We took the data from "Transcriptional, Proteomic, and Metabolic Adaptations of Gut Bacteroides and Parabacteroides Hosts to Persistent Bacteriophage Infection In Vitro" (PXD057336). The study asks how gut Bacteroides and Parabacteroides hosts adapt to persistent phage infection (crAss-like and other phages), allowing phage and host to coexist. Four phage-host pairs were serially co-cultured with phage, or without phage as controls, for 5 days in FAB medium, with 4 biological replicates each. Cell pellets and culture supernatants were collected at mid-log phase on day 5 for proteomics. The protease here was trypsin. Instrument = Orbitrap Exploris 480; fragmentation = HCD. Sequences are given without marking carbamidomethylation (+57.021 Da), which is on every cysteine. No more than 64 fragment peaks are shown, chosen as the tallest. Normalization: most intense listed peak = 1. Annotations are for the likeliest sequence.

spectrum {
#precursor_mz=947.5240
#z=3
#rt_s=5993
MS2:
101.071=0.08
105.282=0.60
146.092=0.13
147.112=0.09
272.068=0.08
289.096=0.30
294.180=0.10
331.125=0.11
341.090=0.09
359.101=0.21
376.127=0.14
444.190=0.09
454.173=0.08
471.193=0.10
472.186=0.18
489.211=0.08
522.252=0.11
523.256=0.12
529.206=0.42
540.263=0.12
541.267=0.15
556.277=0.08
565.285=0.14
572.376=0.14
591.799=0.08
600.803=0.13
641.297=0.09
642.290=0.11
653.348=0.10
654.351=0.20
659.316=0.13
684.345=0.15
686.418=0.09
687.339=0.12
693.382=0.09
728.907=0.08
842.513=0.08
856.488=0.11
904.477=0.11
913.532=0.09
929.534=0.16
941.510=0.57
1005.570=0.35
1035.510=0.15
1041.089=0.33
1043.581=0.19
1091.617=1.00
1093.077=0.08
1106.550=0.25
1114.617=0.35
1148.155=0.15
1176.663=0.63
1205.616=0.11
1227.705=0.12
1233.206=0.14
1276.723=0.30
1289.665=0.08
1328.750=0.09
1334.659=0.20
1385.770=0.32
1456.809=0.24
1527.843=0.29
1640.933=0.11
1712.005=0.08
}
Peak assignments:
147.112 y1 +K
572.376 y5
686.418 y6 +N
842.513 y8 +GV
929.534 y9 +S
1043.581 y10 +N
1114.617 y11 +A
1227.705 y12 +I
1328.750 y13 +T
1385.770 y14 +G
693.382 y14^2
1456.809 y15 +A
728.907 y15^2
1527.843 y16 +A
1640.933 y17 +I
856.488 y18^2 +A
1005.570 y21^2 +GQL
1041.089 y22^2 +A
1091.617 y23^2 +T
1148.155 y24^2 +I
1176.663 y25^2 +G
1233.206 y26^2 +L
1276.723 y27^2 +S
289.096 b2 +QC
376.127 b3 +S
489.211 b4 +L
659.316 b6 +GI
272.068 b2-NH3
359.101 b3-NH3
472.186 b4-NH3
529.206 b5-NH3
642.290 b6-NH3
101.071 a1
941.510 parent-H2O^3
ID: QCSLGITAGQLAIAAGTIANSGVNPVTKK
Assignment confidence: 90%
Modified residues: only the fixed ones
Theoretical neutral mass: 2839.5226 Da
Share of listed intensity explained: 66%
Backbone bonds with an ion: 21 of 28
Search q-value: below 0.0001
Protein: Glutaminase (glsA, A0A412XUB3)
Organism: Bacteroides intestinalis
Measured neutral mass: 2839.550 Da
Apparently also in the isolation window: SNEMVEVAMSDISNQLK, charge 2, m/z 947.94; its peaks: b3 331.125, y8 904.477, y9 1035.510, y10 1106.550, y11 1205.616, y12 1334.659